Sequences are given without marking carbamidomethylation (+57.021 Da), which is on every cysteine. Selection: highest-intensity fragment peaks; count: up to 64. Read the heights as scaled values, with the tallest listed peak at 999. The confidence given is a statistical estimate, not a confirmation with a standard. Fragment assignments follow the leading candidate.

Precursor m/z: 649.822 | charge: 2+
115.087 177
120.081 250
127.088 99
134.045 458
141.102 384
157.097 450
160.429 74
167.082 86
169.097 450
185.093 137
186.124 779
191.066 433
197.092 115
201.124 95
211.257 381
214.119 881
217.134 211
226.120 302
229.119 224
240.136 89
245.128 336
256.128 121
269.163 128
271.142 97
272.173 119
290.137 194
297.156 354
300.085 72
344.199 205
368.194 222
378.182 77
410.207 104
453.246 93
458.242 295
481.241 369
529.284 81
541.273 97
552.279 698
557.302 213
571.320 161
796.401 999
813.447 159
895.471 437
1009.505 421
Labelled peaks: 120.081: Imm-F, 134.045: y1, 141.102: a2, 157.097: internal-VG, 167.082: internal-PS-H2O, 169.097: b2, 185.093: internal-PS, 186.124: internal-VN-CO, 191.066: y2, 214.119: internal-VN, 217.134: internal-PF-CO, 226.120: internal-PGA, 240.136: internal-AAP, 245.128: internal-PF, 256.128: b3, 271.142: internal-NVG, 290.137: y3, 297.156: internal-PGAA, 344.199: internal-PFV, 410.207: b5, 453.246: a6, 458.242: internal-PFVN, 481.241: b6, 552.279: b7, 796.401: b9, 895.471: b10, 1009.505: b11
Ranked matches:
* APSPGAAPFVNVGD	99%
Bond coverage: 10 of 13; Taxon: Cupriavidus necator; Peptide ends: one end was not made by the enzyme; Residues the ladder does not order: A1-P2, P4-G5, P8-F9

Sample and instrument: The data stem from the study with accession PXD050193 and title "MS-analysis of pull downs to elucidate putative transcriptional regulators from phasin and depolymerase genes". Sample: Cupriavidus necator H16. The sample: strain: Re2058/pCB113 (derived from H16); material: promoter pull-down eluate from crude protein extract; medium: mineral salts medium with canola oil and urea; treatment: promoter DNA pull-down. Peptides were produced with trypsin as the protease. Acquisition was done on Q Exactive HF. Multiply charged fragments may be listed at their singly charged m/z, since the data were charge-deconvoluted.